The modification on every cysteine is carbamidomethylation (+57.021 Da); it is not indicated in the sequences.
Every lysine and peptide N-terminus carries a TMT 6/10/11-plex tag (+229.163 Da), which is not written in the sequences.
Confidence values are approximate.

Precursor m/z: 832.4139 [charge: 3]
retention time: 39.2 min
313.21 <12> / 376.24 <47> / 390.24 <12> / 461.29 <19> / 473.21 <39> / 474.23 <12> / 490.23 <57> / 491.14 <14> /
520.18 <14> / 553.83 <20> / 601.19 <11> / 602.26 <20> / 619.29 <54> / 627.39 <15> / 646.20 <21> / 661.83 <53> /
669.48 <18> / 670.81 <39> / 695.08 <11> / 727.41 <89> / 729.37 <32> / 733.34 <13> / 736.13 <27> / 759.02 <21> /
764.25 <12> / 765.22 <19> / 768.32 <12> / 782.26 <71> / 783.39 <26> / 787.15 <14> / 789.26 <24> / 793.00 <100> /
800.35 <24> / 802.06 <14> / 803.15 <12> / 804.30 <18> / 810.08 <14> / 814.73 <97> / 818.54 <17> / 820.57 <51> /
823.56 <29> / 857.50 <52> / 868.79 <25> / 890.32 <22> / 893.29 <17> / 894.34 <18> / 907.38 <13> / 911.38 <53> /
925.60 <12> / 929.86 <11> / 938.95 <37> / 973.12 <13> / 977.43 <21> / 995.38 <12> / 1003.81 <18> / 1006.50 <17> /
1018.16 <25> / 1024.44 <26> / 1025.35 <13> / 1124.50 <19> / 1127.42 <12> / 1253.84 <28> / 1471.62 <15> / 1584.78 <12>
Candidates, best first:
1. ESLTETSFESMIEYENK (0.99)
PTMs: only the fixed ones
Elemental formula: C103[13C]8H173N21[15N]2O39S
Precursor mass error: +0.3 ppm
Intensity explained: 61%
Bond coverage: 12 of 16
Protein: Reticulon-4 (RTN4, Q9NQC3)
Species: Homo sapiens
Precursor neutral mass: 2494.220 Da
Residues whose order the peaks leave open: E1-E5
Fragment assignments: 376.24 y1, 473.21 y2-NH3, 474.23 y2-NH3 13C, 490.23 y2, 491.14 y2 13C, 553.83 b8-H2O 2+, 601.19 y3-H2O, 602.26 y3-NH3, 619.29 y3, 627.39 b9 2+, 661.83 b10-H2O 2+, 670.81 b10 2+, 727.41 b11-H2O 2+, 736.13 b11 2+, 764.25 y4-H2O, 782.26 y4, 783.39 y4 13C, 789.26 b5, 793.00 b12 2+, 857.50 b13 2+, 890.32 b6, 893.29 y5-H2O, 894.34 y5-NH3, 911.38 y5, 929.86 b14-H2O 2+, 938.95 b14 2+, 977.43 b7, 1006.50 y6-H2O, 1024.44 y6, 1124.50 b8, 1471.62 b11, 1584.78 b12

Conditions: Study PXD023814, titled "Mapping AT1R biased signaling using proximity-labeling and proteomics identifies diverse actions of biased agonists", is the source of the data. The sample derives from Homo sapiens. Sample conditions: material: cells (streptavidin-enriched proximity-labeled proteins); genotype: doxycycline-inducible AT1R-APEX overexpression; extract: biotin-streptavidin enrichment; method: TMT multiplexed labeling, Orbitrap. enzyme=trypsin. Dissociation method: CID. Fragment tolerance: 0.5 m/z.